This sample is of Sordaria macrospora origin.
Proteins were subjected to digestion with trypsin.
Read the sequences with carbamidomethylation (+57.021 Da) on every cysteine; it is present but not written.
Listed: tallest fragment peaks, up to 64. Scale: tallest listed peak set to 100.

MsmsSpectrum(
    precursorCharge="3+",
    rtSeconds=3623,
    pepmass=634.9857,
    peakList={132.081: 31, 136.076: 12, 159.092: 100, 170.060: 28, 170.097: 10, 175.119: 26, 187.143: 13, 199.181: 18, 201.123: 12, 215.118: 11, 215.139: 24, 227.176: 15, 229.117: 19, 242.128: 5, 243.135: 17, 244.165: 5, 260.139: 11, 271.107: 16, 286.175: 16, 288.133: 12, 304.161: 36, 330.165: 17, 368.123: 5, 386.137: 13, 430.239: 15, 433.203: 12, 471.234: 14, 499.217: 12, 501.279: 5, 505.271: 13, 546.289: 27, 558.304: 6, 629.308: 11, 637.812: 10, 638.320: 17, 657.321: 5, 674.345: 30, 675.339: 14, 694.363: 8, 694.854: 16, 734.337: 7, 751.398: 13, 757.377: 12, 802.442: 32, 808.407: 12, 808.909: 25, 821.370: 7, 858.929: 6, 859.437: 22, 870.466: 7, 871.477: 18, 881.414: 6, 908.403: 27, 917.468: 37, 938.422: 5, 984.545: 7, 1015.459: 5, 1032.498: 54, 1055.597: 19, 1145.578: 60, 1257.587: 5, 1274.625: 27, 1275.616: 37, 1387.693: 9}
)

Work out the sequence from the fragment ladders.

Precursor neutral mass is 1901.935 Da (m/z 634.9857, charge state 3+).

Reading from the C-terminal end, the y series starts at water plus a proton (19.018):
y1 175.119: +156.101 = R
y2 304.161: +129.042 = E
y3 433.203: +129.042 = E
y4 546.289: +113.086 = L/I
y5 674.345: +128.056 = Q
y6 802.442: +128.097 = K
y7 917.468: +115.026 = D
y8 1032.498: +115.030 = D
y9 1145.578: +113.080 = L/I
y10 1274.625: +129.047 = E
y11 1387.693: +113.068 = L/I
MH+ minus the last y ion: 515.25 = residues left unassigned

That gives (515.25 Da)LELDDKQLEER; these steps do not settle the rest. Read L as L or I.

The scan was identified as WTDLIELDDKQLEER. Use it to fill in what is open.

515.25 Da is WTDL, whose residues add up to 515.238.
The peptide's calculated mass is 1901.937 Da.

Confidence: high, 99%
Annotation:
159.092: immonium W
1145.578: y9
1032.498: y8
917.468: y7
304.161: y2
802.442: y6
674.345: y5
546.289: y4
1274.625: y10
175.119: y1
215.139: internal IE-CO
229.117: internal DL
243.135: internal IE
330.165: internal TDL
433.203: y3
201.123: internal DL-CO
808.407: y13²⁺
288.133: b2
629.308: parent-NH3³⁺
260.139: a2
637.812: y10²⁺
1387.693: y11
694.363: y11²⁺
858.929: y14²⁺
1257.587: y10-NH3
657.321: y5-NH3
1015.459: y8-NH3
Apparently also in the isolation window: LLATYSSFLSSNDTTQR/3 at m/z 635.32, with b2 227.176, y4 505.271, y6 734.337, y7 821.370, y8 908.403